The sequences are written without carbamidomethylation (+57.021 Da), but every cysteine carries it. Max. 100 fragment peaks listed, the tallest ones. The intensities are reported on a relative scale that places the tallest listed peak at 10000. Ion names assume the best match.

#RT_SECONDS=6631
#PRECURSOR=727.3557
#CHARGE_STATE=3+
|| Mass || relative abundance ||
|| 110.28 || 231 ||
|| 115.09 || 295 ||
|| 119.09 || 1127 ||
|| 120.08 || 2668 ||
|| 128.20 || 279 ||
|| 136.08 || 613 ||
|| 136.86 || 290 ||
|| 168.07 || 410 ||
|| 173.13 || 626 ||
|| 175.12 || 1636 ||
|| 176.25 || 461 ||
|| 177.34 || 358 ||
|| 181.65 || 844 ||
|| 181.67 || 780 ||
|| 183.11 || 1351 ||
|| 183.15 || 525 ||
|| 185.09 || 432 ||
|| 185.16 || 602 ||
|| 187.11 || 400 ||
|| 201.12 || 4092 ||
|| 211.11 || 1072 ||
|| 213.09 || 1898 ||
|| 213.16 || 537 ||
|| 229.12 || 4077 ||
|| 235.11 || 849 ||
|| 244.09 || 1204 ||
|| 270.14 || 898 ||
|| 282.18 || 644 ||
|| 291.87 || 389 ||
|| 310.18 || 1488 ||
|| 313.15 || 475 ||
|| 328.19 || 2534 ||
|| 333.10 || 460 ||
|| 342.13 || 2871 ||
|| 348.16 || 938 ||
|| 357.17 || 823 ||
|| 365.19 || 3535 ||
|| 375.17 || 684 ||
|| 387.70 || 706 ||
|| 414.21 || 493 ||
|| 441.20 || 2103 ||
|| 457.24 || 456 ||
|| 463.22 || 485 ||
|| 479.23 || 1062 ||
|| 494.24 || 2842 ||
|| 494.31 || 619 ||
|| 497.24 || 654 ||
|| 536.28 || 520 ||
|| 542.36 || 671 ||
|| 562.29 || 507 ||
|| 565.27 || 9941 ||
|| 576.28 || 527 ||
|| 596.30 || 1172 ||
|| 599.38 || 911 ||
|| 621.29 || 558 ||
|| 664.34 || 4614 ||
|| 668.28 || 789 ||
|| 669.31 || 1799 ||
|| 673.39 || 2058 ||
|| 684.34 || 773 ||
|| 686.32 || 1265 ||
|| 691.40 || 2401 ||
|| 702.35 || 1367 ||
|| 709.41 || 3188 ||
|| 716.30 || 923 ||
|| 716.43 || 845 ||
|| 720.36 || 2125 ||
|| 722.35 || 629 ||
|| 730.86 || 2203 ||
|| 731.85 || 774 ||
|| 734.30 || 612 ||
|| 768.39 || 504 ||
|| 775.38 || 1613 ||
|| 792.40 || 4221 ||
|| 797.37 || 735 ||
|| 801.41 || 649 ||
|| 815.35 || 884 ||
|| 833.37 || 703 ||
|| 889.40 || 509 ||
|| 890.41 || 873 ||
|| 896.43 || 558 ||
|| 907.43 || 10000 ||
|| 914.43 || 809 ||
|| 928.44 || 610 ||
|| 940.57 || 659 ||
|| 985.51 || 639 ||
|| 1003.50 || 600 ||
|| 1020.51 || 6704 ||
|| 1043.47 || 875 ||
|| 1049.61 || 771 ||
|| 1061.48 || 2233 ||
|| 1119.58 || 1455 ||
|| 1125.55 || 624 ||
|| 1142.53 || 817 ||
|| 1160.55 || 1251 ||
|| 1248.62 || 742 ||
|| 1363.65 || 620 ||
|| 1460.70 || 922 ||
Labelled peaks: 120.08 -> Imm-F, 175.12 -> y1, 185.09 -> internal PD-CO, 185.16 -> internal VI-CO, 201.12 -> a2, 211.11 -> b2-H2O, 213.09 -> internal PD, 213.16 -> internal VI, 229.12 -> b2, 235.11 -> internal FS, 244.09 -> internal DQ, 310.18 -> b3-H2O, 328.19 -> b3, 342.13 -> internal PDE, 348.16 -> y2-NH3, 357.17 -> internal IDQ, 365.19 -> y2, 387.70 -> y6-H2O²⁺, 441.20 -> internal PDEV, 494.24 -> y3, 562.29 -> b5, 565.27 -> y4, 664.34 -> y5, 669.31 -> internal PDEVID, 684.34 -> y18³⁺, 702.35 -> b7-H2O, 720.36 -> b7, 722.35 -> y12-NH3²⁺, 730.86 -> y12²⁺, 775.38 -> y6-NH3, 792.40 -> y6, 907.43 -> y7, 914.43 -> b9-H2O, 1003.50 -> y8-NH3, 1020.51 -> y8, 1043.47 -> b10-H2O, 1061.48 -> b10, 1119.58 -> y9, 1142.53 -> b11-H2O, 1160.55 -> b11, 1248.62 -> y10, 1363.65 -> y11, 1460.70 -> y12
Putative peptide: EVVFSGTPDEVIDQVAEW(+3.99)R, 90%
Modifications: oxidation to kynurenine on W18
Calculated monoisotopic mass: 2179.0433 Da
Error: +0.9 ppm
Explained intensity: 69%
Species: Mycobacterium tuberculosis

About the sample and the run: Sample species: Mycobacterium tuberculosis H37Rv. Digestion protease: trypsin. The mass spectrometer was Orbitrap Eclipse.